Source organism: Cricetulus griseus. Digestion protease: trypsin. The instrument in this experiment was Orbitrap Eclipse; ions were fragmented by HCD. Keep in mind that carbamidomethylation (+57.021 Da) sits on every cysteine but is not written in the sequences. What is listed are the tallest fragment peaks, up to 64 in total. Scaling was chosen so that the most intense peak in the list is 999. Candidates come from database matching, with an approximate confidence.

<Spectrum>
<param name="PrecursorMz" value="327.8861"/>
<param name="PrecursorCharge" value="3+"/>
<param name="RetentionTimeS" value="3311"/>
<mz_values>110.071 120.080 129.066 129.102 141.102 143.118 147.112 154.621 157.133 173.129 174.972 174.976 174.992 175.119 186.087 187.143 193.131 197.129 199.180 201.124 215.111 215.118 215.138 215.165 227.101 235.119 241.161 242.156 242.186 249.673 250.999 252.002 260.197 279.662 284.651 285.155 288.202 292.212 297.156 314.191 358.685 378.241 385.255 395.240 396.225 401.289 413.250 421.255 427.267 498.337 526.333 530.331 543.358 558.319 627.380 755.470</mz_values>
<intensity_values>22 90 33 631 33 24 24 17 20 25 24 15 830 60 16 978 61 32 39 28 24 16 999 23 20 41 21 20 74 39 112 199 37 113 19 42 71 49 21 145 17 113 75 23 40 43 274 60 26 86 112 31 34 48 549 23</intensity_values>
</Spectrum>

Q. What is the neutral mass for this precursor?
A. 980.636 Da, obtained as 3 × (m/z − 1.00728).

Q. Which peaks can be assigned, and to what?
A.
mz,ion
175.119,y1
199.180,a2
241.161,y4-NH3(2+)
249.673,y4(2+)
288.202,y2
314.191,y5(2+)
378.241,y6(2+)
401.289,y3
498.337,y4
627.380,y5
755.470,y6

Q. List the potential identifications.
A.
1) ILKEPIIR | 0.99

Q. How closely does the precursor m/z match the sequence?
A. Calculated m/z: 327.8867; error: -1.8 ppm.

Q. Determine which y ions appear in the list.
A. y1, y2, y3, y4, y5 and y6.

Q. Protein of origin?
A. Cell division cycle protein 27 homolog (Cdc27, A0A9J7GIC0), residues 686 to 693.

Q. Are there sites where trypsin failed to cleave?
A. Uncut after K3; total 1.